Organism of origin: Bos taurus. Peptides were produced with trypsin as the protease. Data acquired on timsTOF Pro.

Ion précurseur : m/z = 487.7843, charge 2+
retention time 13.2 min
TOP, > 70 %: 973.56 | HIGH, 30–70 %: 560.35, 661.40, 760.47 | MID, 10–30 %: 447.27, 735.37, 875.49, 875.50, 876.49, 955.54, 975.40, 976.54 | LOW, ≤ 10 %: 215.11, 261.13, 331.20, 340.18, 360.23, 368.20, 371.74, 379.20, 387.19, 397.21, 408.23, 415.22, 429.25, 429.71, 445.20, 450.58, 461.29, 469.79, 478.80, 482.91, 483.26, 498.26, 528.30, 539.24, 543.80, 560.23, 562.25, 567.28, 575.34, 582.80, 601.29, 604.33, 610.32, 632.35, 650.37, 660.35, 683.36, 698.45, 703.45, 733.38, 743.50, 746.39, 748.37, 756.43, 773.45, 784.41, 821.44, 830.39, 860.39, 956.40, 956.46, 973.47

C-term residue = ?
Arginine, written R.

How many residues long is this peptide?
Number of residues: 9.

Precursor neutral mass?
Subtract 1.00728 from the m/z and multiply the result by 2: 973.554 Da.

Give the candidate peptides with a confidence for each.
VDVTLSGKR
Confidence: 0.99

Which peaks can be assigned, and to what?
{"y6 2+": 331.20, "y3": 360.23, "y7-H2O 2+": 371.74, "b4-H2O": 397.21, "b4": 415.22, "y4-H2O": 429.25, "y4": 447.27, "b5": 528.30, "y5": 560.35, "y6": 661.40, "y7": 760.47, "y8": 875.50}

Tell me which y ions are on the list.
y3, y4, y5, y6, y7 and y8.

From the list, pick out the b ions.
b4 and b5.

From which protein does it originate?
Triacylglycerol lipase (PNLIP, E1BJQ9), residues 359 to 367 (shared; other genes: 1).